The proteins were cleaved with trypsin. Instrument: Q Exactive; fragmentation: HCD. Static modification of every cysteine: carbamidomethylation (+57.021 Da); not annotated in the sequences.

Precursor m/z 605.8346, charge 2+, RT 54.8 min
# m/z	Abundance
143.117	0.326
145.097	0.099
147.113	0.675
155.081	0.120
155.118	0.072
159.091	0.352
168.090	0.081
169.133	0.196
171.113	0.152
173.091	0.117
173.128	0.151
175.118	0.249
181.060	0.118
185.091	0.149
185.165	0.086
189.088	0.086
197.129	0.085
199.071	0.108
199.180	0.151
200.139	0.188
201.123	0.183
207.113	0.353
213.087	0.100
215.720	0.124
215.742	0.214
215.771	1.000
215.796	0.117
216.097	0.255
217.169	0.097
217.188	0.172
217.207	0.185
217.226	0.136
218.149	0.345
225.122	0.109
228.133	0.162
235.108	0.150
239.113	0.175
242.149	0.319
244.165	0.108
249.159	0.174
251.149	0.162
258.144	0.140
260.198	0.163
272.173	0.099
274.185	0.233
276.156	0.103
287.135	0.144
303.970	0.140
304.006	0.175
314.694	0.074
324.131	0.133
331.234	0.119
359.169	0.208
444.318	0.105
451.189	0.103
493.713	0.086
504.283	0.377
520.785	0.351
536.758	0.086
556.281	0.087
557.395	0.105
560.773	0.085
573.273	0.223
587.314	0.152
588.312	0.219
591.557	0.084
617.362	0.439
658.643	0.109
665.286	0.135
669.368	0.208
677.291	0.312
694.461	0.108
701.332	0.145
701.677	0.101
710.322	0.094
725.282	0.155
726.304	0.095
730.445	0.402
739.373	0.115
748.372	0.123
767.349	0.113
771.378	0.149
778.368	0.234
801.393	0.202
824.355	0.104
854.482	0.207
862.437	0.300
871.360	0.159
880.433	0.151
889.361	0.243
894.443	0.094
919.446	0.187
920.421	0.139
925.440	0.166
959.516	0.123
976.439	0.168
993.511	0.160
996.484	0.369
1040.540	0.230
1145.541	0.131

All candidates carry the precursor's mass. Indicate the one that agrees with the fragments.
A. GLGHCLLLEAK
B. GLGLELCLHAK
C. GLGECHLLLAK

The answer is C. Matched b and y fragment ions: 7 for A, 7 for B and 14 for C.

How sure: 99%
Fragment annotation: 147.113 y1; 218.149 y2; 331.234 y3; 444.318 y4; 557.395 y5; 694.461 y6; 854.482 y7; 1040.540 y9; 520.785 y9 2+; 171.113 b2; 228.133 b3; 767.349 b7; 880.433 b8; 993.511 b9; 201.123 y2-NH3; 143.117 a2; 200.139 a3